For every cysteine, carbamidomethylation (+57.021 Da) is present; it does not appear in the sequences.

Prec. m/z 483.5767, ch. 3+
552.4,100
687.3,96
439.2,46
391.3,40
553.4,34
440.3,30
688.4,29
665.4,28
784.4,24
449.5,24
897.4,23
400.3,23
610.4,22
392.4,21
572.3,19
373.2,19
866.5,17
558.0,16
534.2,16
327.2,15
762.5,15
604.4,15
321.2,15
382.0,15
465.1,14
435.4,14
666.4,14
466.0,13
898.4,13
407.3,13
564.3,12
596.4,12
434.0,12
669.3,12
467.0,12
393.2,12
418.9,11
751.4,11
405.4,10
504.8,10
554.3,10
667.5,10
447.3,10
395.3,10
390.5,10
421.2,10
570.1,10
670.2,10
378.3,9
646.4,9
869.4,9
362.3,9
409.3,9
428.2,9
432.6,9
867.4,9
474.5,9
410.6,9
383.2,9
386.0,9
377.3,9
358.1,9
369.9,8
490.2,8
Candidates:
#1 MPWHDIASAVHGK, probability 35%
#2 YADAIFTNSYRK, probability 5%
#3 none of these, probability 60%
Observed mass: 1447.708 Da
Assigned peaks for the first candidate: 669.3 = y7+ | 449.5 = y9++ | 552.4 = b4+ | 553.4 = b4+ isotope

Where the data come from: Organism(s): Homo sapiens. Enzymatic digestion was performed using trypsin. Data were collected with HCD fragmentation on Orbitrap Fusion. Expect fragment mass errors of up to 0.5 m/z.